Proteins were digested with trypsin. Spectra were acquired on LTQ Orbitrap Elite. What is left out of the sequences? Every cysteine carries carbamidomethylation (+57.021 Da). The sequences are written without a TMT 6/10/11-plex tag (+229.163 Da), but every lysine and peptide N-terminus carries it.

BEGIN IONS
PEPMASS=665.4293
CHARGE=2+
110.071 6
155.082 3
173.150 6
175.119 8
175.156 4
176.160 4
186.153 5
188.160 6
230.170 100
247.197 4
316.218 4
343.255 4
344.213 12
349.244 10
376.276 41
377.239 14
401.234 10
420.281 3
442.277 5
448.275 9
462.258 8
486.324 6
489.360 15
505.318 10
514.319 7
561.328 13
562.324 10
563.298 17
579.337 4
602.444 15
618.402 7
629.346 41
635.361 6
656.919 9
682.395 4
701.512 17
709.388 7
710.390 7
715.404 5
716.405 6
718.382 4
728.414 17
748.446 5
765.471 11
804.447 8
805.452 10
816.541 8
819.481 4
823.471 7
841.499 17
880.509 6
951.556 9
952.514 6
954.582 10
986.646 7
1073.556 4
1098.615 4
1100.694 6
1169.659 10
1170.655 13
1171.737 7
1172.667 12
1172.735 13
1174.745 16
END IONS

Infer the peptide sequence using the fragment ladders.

Precursor m/z 665.4293 at 2+ works out to 1328.844 Da neutral mass.

y fragments, read from the C-terminus, starting with one water and one proton (19.018):
y1 376.276: +357.258 = K(+229.16)
y2 489.360: +113.084 = L/I
y3 602.444: +113.084 = L/I
y4 701.512: +99.068 = V
y5 816.541: +115.029 = D
y7 986.646: +170.105 = a mass that would fit A + V, or G + L/I
MH+ minus the last y ion: 343.21 = N with the terminal +229.16

With a proton (1.007) as the starting point, the b ladder from the N-terminus reads:
b1 344.213: +343.206 = N with the terminal +229.16
b2 401.234: +57.021 = G
b3 514.319: +113.085 = L/I
b4 629.346: +115.027 = D
b5 728.414: +99.068 = V
b6 841.499: +113.085 = L/I
b7 954.582: +113.083 = L/I
MH+ - H2O - last b ion: 357.26 = K(+229.16)

This spectrum was matched to NGLDVLLK, which has a computed mass of 1328.843 Da. Caveat: nothing in these steps tells L from I.

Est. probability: 99%
Matched peaks:
| m/z | ion |
|---|---|
| 376.276 | y1 |
| 489.360 | y2 |
| 602.444 | y3 |
| 701.512 | y4 |
| 816.541 | y5 |
| 986.646 | y7 |
| 344.213 | b1 |
| 401.234 | b2 |
| 514.319 | b3 |
| 629.346 | b4 |
| 728.414 | b5 |
| 841.499 | b6 |
| 954.582 | b7 |
| 316.218 | a1 |
| 486.324 | a3 |
| 656.919 | parent-NH3++ |
| 230.170 | whole tag |